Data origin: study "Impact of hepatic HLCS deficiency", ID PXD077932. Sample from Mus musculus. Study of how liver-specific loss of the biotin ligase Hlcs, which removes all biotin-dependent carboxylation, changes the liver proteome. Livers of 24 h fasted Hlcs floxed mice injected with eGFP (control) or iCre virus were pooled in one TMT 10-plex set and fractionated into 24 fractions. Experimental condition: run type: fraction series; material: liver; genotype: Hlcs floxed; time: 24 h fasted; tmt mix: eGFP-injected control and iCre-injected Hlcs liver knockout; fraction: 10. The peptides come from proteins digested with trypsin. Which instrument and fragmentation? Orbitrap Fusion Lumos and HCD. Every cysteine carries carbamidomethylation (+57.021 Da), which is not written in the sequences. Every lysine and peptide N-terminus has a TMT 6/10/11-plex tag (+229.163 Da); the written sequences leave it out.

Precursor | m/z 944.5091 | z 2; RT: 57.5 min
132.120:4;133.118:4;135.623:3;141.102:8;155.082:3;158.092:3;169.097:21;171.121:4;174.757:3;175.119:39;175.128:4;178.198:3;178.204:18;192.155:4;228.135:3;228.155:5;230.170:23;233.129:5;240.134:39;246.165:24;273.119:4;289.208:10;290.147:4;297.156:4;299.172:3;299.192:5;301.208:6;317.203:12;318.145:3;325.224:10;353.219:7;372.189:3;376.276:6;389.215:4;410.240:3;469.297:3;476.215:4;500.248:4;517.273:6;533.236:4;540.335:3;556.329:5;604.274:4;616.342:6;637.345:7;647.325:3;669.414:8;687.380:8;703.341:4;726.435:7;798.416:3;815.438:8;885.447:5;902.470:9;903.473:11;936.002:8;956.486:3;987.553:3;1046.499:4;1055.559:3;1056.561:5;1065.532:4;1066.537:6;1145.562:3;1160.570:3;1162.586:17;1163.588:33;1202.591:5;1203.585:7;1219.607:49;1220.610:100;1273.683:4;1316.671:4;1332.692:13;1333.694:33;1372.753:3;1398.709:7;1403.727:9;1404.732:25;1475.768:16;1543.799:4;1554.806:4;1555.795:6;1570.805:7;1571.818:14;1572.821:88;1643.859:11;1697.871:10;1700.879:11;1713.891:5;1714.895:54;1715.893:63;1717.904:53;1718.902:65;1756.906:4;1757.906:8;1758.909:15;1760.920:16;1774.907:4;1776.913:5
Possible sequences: no peptide assigned